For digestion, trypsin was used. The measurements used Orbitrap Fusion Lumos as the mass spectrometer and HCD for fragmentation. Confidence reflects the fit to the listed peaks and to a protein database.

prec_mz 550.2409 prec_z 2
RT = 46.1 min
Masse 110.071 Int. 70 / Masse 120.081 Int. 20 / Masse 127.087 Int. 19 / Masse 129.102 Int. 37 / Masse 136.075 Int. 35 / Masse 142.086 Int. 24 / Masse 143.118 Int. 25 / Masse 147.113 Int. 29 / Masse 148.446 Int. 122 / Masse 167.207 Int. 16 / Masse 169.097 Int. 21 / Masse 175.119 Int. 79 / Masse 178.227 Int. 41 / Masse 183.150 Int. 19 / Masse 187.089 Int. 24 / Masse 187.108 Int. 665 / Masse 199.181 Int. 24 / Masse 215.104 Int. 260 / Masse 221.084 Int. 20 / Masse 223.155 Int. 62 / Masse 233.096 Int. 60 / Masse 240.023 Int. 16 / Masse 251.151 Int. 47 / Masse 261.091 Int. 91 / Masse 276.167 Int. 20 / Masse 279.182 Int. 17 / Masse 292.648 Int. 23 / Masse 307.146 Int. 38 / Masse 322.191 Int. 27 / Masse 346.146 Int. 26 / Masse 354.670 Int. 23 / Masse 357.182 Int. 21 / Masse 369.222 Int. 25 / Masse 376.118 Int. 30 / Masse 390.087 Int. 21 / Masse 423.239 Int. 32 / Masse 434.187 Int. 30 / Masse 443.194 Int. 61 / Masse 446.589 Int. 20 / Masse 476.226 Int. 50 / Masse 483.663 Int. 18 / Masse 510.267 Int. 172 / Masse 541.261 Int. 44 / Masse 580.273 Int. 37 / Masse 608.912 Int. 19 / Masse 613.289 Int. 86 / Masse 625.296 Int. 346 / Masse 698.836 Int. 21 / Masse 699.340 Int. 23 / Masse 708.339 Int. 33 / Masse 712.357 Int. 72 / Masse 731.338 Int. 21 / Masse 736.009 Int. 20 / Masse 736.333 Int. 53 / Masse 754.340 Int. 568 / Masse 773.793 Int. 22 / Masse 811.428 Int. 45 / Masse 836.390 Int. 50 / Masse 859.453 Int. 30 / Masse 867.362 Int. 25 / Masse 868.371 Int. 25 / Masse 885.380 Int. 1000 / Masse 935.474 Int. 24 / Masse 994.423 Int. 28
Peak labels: 120.081 imm F | 175.119 y1 | 187.108 a2 | 215.104 b2 | 233.096 ME-CO internal | 261.091 ME internal | 276.167 y2 | 346.146 b3 | 376.118 MED internal | 423.239 y3 | 434.187 y7-H2O++ | 443.194 y7++ | 510.267 y4 | 625.296 y5 | 736.333 y6-H2O | 754.340 y6 | 867.362 y7-H2O | 868.371 y7-H2O iso1 | 885.380 y7
Candidate: DVMEDSFTR - 99%
Modifications: none | Formula: C45H70N12O18S | Error: +1.9 ppm | Matched intensity: 70% | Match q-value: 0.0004 | Precursor neutral mass: 1098.467 Da | Residues whose order the peaks leave open: D1-V2